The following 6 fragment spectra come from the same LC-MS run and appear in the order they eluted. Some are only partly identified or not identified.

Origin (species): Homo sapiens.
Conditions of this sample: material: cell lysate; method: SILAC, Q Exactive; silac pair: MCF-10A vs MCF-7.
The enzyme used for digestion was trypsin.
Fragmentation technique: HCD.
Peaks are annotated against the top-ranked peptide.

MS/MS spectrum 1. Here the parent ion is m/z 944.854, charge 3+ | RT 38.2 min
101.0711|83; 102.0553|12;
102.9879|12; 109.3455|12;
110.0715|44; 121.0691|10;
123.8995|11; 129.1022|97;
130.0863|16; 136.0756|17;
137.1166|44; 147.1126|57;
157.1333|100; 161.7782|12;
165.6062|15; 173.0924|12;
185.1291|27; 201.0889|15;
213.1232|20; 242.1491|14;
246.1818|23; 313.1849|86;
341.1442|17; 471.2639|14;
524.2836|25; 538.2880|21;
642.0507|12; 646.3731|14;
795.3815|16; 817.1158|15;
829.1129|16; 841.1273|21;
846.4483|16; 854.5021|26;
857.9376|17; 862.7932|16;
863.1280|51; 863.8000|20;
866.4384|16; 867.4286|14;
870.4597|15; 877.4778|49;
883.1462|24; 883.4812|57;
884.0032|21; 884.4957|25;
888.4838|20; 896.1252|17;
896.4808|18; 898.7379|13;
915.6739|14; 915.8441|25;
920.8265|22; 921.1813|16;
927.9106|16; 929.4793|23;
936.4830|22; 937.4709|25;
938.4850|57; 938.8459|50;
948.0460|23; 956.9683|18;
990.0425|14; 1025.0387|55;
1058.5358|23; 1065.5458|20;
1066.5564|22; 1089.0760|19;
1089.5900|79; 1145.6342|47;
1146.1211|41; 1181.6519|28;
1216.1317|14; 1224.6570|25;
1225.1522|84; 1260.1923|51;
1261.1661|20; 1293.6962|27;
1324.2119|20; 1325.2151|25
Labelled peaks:
y1 +K 147.11
y2 +V 246.18
y4 +EY 538.29
y6 +QE 795.38
y7 +A 866.44
y8 +A 937.47
y9 +K 1065.55
y16++ 896.48
y18++ +AW 1025.04
y19++ +K 1089.08
y20++ +L 1145.63
y22++ +SA 1224.66
y23++ +A 1260.19
y24++ +Q 1324.21
y24+++ 883.15
b2 +AL 185.13
b3 +Q 313.18
b5 +AS 471.26
b9 854.50
b17++ 884.00
b18++ +K 948.05
b24++ 1293.70
y1-H2O 129.10
y1-NH3 130.09
y22-NH3++ 1216.13
b6-H2O 524.28
a2 157.13
precursor-NH3+++ 938.85
immonium Q 101.07
immonium E 102.06
immonium Y 136.08
y24+++ isotope 883.48
y9 isotope 1066.56
y22++ isotope 1225.15
Peptide matches:
#1 ALQASALKAWGGKKENLKAAQEEYVK with an M+1 precursor: 0.90
Modifications: none; Protein: Fructose-bisphosphate aldolase A (ALDOA, P04075); Species: Homo sapiens; Order not fixed by the main ion series: A1-L2, G11-L17, Q21-E22, E23-Y24

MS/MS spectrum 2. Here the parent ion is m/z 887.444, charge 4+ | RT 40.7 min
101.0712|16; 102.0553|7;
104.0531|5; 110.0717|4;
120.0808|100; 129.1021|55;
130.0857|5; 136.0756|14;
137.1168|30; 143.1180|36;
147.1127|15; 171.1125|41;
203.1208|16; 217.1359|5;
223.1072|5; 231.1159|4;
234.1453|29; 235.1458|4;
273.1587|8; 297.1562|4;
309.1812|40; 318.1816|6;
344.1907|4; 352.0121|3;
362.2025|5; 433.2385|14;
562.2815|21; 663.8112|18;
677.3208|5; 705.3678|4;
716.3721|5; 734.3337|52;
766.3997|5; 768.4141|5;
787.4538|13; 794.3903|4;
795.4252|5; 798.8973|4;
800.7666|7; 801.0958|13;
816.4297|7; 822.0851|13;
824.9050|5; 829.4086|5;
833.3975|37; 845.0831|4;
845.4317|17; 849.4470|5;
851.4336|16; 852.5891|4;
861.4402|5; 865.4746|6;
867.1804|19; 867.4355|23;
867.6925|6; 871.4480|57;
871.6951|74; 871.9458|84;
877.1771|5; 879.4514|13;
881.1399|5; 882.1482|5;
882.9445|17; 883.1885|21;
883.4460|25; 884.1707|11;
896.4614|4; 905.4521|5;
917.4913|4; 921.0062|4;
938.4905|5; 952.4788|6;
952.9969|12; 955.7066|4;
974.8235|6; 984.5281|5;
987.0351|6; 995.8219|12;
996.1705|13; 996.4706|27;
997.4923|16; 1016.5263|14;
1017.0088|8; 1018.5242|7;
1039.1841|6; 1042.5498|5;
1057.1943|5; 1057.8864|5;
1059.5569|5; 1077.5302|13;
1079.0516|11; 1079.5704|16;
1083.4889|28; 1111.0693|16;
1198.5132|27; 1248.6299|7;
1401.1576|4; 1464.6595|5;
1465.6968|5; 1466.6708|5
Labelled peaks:
y1 +K 147.11
y2 +S 234.15
y3 +Q 362.20
y4 +A 433.24
y5 +E 562.28
y6 +D 677.32
y7 +G 734.33
y8 +V 833.40
y9 +Y 996.47
y10 +S 1083.49
y11 +D 1198.51
y12++ +K 663.81
b2 +AV 171.11
b3 +F 318.18
b19++ 1018.52
b21++ +GQ 1111.07
b23+++ +KD 822.09
b25+++ +SY 905.45
b26+++ +V 938.49
b28+++ +GD 995.82
y1-H2O 129.10
y1-NH3 130.09
y3-H2O 344.19
a2 143.12
precursor-CH4SO++++ 871.45
precursor-H2O++++ 882.94
precursor-NH3++++ 883.19
immonium Q 101.07
immonium E 102.06
immonium M 104.05
immonium H 110.07
immonium F 120.08
immonium Y 136.08
precursor-CH4SO++++ isotope 871.70
precursor-CH4SO++++ 2nd isotope 871.95
precursor-NH3++++ isotope 883.45
Peptide matches:
#1 AVFPSIVGRPRHQGVM(+15.99)VGMGQKDSYVGDEAQSK: 0.65
#2 AVFPSIVGRPRHQGVMVGM(+15.99)GQKDSYVGDEAQSK: 0.25
Positional isomers that this scan does not fully resolve.

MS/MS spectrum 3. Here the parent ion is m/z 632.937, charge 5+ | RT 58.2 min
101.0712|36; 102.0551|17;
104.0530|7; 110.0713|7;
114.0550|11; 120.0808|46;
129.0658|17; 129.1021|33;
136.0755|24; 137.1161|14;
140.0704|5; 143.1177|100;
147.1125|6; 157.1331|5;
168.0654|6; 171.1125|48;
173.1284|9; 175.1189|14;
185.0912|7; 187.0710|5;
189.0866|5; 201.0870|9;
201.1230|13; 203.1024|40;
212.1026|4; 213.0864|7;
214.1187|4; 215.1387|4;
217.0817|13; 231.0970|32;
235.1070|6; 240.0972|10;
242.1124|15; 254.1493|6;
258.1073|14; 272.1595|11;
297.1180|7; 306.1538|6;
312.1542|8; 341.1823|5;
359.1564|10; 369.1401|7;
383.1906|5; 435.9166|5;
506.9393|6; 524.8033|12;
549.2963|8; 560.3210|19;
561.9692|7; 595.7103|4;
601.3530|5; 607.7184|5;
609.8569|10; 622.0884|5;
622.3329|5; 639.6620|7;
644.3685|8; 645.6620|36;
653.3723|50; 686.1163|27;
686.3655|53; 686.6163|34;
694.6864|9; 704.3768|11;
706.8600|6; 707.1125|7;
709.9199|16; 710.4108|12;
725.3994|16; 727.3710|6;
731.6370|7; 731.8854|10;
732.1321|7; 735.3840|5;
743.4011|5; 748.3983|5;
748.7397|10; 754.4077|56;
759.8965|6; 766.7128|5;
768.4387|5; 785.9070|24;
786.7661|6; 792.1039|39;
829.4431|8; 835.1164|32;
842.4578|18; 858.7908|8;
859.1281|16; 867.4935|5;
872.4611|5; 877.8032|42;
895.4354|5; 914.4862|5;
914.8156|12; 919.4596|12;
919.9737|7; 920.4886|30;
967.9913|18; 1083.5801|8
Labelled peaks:
y1 +R 175.12
y6+++ 215.14
y9++ +YKN 524.80
y10++ +A 560.32
y11++ +V 609.86
y12++ +S 653.37
y12+++ 435.92
y13++ +L 709.92
y16+++ +RNL 601.35
y17+++ +E 644.37
y19+++ +NE 725.40
y20+++ +S 754.41
y21+++ +L 792.10
y22+++ +E 835.12
y23+++ +A 858.79
y24+++ +G 877.80
y25+++ +Q 920.49
b2 +AV 171.11
b3 +T 272.16
b3-H2O 254.15
b4-H2O 383.19
a2 143.12
internal-VGG 214.12
internal-GAE-H2O 240.10
internal-GAE 258.11
internal-TEQ 359.16
immonium Q 101.07
immonium E 102.06
immonium Y 136.08
y23+++ isotope 859.13
Peptide matches:
#1 AVTEQGAELSNEERNLLSVAYKNVVGGRR with an M+1 precursor: 0.90
Modifications: none; Protein: 14-3-3 protein theta (YWHAQ, P27348); Species: Homo sapiens; Order not fixed by the main ion series: A1-V2, N11-E12, R14-L16, Y21-N23, V24-R28

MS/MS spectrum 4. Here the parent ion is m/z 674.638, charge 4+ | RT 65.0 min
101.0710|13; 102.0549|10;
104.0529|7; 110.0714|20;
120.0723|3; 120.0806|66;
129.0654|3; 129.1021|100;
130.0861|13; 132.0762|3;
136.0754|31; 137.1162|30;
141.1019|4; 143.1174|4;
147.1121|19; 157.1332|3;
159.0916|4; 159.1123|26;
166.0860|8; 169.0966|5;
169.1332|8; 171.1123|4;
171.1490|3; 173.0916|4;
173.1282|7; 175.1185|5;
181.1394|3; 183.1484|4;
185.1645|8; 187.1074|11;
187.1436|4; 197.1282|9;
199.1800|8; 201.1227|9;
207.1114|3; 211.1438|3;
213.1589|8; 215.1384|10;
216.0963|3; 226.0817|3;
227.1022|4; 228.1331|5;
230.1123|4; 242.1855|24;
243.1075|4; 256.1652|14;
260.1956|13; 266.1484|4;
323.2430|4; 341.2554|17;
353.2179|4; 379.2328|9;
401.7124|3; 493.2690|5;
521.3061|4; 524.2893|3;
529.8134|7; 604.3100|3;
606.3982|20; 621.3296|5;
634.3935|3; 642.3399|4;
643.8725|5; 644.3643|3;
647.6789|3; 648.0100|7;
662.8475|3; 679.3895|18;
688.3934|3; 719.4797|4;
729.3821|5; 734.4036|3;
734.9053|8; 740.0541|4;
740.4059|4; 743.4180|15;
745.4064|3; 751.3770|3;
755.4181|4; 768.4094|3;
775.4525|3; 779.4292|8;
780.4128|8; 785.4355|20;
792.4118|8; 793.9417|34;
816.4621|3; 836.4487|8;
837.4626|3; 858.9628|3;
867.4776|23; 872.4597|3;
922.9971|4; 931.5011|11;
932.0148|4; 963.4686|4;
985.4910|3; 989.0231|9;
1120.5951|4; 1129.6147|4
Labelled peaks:
y1 +K 147.11
y2 +L 260.20
y3++ +L 187.14
y9++ 529.81
y11++ +LD 643.87
y12++ +A 679.39
y13++ +Q 743.42
y14++ +T 793.94
y15++ +F 867.48
y16++ +Q 931.50
y21+++ 785.44
b2 +LK 242.19
b3 +V 341.26
b6 +PPA 606.40
b7 +I 719.48
y1-H2O 129.10
y1-NH3 130.09
y9-NH3++ 521.31
y13-NH3++ 734.91
y15-NH3++ 858.96
y16-NH3++ 923.00
y20-NH3++ 1120.60
b3-H2O 323.24
b4-NH3++ 211.14
internal-PPA 266.15
internal-PPAI 379.23
internal-PPAINQ 621.33
immonium Q 101.07
immonium F 120.08
Peptide matches:
#1 LKVPPAINQFTQALDRQTATQLLK with an M+1 precursor: 0.75
#2 LKVPPAIN(+0.98)QFTQALDRQTATQLLK: 0.10
A deamidated peptide is hard to tell from a heavier isotope of the unmodified one.
Protein: Large ribosomal subunit protein eL8 (RPL7A, P62424); Species: Homo sapiens

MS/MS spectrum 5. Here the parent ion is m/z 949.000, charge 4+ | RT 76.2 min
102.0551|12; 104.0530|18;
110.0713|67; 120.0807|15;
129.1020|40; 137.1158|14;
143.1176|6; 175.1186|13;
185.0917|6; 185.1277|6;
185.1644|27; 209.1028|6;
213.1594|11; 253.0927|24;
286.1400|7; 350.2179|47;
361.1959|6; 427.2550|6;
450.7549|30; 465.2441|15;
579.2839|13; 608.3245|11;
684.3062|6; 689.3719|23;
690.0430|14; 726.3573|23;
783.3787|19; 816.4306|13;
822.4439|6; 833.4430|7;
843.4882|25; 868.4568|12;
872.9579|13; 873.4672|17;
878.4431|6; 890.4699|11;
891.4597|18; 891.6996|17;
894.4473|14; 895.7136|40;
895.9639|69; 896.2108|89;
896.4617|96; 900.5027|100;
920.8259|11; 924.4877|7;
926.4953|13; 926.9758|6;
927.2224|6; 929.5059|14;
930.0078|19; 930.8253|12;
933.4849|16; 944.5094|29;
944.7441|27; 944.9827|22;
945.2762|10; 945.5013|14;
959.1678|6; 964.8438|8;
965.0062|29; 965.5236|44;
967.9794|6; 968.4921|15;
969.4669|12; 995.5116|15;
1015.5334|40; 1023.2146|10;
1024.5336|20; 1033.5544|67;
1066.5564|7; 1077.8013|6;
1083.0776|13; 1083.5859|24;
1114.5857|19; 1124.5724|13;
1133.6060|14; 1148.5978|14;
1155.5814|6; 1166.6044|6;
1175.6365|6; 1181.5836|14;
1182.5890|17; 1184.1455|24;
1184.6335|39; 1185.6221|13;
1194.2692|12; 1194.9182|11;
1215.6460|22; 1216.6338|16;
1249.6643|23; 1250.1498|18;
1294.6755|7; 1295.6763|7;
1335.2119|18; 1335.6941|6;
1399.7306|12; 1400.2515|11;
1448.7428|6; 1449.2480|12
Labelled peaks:
y1 +R 175.12
y2 +W 361.20
y7 843.49
y8 +G 900.50
y8++ 450.75
y9 +D 1015.53
y10 +V 1114.59
y11 +T 1215.65
y11++ 608.32
y16++ 873.47
y17++ +I 930.01
y18++ +A 965.52
y20++ +VH 1083.59
y22++ +TT 1184.63
y23++ +M 1250.15
y25++ +GL 1335.21
y25+++ 890.47
y26++ +E 1399.73
y26+++ 933.48
y27++ +V 1449.25
y29+++ +GI 1023.21
y32+++ +DNF 1148.60
y33+++ +H 1194.27
y33++++ 895.96
b2 +VI 213.16
b3 +H 350.22
b4 +D 465.24
b5 +N 579.28
b6 +F 726.36
b7 +G 783.38
b8 +I 896.46
b10 +VE 1124.57
b11 +G 1181.58
b12 +L 1294.68
b18++ 967.98
b19++ +I 1024.53
y22-H2O++ 1175.64
b8-H2O 878.44
b20-NH3++ 1066.56
b23-H2O++ 1216.63
a2 185.16
precursor-H2O++++ 944.51
precursor-NH3++++ 944.74
internal-PS 185.09
internal-AI 185.13
internal-HA 209.10
internal-HD 253.09
internal-VEG 286.14
immonium E 102.06
immonium M 104.05
immonium H 110.07
immonium F 120.08
y33++++ isotope 896.21
b11 isotope 1182.59
b12 isotope 1295.68
Peptide matches:
#1 VIHDNFGIVEGLMTTVHAITATQ(+0.98)KTVDGPSGKLWR: 0.80
#2 VIHDNFGIVEGLMTTVHAITATQKTVDGPSGKLWR with an M+1 precursor: 0.20
A deamidated peptide is hard to tell from a heavier isotope of the unmodified one.
Protein: Glyceraldehyde-3-phosphate dehydrogenase (GAPDH, P04406); Species: Homo sapiens

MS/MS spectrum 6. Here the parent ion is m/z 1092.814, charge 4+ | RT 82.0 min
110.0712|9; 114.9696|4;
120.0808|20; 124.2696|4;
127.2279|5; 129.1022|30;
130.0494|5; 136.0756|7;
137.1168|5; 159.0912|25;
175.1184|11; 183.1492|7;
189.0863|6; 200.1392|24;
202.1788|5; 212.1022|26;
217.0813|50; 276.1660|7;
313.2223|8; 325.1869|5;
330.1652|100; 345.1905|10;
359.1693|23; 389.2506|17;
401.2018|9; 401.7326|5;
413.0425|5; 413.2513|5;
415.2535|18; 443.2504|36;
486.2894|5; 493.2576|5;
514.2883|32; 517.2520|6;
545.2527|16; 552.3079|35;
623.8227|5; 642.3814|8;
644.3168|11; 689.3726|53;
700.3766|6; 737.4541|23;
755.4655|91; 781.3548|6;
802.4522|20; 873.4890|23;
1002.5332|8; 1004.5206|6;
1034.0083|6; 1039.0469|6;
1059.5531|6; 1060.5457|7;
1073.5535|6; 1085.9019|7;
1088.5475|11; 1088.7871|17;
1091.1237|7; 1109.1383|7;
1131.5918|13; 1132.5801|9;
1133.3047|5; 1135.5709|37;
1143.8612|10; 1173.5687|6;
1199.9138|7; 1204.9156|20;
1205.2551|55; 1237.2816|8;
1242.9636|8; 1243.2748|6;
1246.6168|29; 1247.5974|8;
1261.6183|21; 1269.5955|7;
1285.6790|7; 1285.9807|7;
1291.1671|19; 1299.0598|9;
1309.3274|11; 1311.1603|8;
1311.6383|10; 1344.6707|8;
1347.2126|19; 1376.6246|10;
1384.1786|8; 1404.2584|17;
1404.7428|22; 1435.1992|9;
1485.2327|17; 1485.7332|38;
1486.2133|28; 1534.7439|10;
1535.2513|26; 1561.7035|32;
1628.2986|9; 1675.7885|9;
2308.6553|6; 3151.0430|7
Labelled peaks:
y1 +R 175.12
y2 +T 276.17
y3 +L 389.25
y4 +Y 552.31
y5 +H 689.37
y5++ 345.19
y6 +L 802.45
y6++ 401.73
y7 +A 873.49
y8 +E 1002.53
y9 +E 1131.59
y10 +D 1246.62
y13 +GEE 1561.70
y13++ 781.35
y20++ 1135.57
y22++ +N(+0.98)H 1261.62
y23++ +V 1311.16
y25++ +TF 1435.20
y26++ +T 1485.73
y27++ +V 1535.25
y28++ +W 1628.30
y31+++ +PNF 1205.26
y32+++ +I 1242.96
y34+++ +AK 1309.33
b2 +SE 217.08
b3 +L 330.17
b4 +I 443.25
b5 +A 514.29
b6 +K 642.38
b7 +I 755.47
b18+++ 700.38
b23++ 1291.17
b25++ +LL 1404.26
y8-NH3++ 493.26
b7-H2O 737.45
a2 189.09
a4 415.25
a5 486.29
precursor-NH3++++ 1088.55
internal-AK 200.14
internal-PN 212.10
internal-IAK 313.22
internal-IPN 325.19
internal-PNF 359.17
internal-PNFW 545.25
internal-PNFWV 644.32
immonium H 110.07
immonium F 120.08
immonium Y 136.08
immonium W 159.09
Peptide matches:
#1 SELIAKIPNFWVTTFVN(+0.98)HPQVSALLGEEDEEALHYLTR: 0.95
Modifications: deamidation on N17; Protein: Protein SET (SET, Q01105); Species: Homo sapiens; Order not fixed by the main ion series: S1-E2, P8-F10, T14-F15, N17-H18, P19-A23, G26-E28